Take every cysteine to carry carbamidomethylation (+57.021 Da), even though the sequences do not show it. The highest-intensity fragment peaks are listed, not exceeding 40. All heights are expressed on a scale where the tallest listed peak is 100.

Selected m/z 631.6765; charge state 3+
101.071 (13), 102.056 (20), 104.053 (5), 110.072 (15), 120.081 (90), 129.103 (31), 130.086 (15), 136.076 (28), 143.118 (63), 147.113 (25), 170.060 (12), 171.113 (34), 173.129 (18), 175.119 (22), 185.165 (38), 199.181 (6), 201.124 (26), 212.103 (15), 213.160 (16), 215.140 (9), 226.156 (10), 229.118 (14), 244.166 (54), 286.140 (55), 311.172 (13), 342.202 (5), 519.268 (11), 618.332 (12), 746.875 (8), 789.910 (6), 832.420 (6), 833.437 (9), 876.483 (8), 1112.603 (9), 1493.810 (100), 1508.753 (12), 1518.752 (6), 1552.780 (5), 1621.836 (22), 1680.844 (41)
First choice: GLDIPNVAHVIQYDLPK at M+1
Confidence: high, 85%
PTMs: none
Chemical formula: C87H138N22O25
Cleavages seen: 7 of 16
Order not fixed by the main ion series: G1-L2, P5-A8, H9-V10, I11-L15
Peak labels: 101.071 [immonium Q]; 110.072 [immonium H]; 129.103 [y1-H2O]; 130.086 [y1-NH3]; 136.076 [immonium Y]; 143.118 [a2]; 147.113 [y1]; 171.113 [b2]; 185.165 [internal-VI-CO]; 201.124 [internal-LD-CO]; 212.103 [internal-PN]; 213.160 [internal-VI]; 226.156 [y2-H2O]; 229.118 [internal-LD]; 244.166 [y2]; 286.140 [b3]; 311.172 [internal-PNV]; 342.202 [internal-LDI]; 519.268 [internal-PNVAH]; 618.332 [internal-PNVAHV]; 876.483 [y7]; 1112.603 [y9]; 1493.810 [y13]; 1518.752 [b14-NH3]

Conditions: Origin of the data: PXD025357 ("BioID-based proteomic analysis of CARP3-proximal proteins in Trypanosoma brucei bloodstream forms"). Source organism: Trypanosoma brucei. Sample details: material: cells; time: bloodstream form. Digestion was done with trypsin. Spectra were acquired on Q Exactive. The software merged each recognised isotope cluster into one peak at charge 1.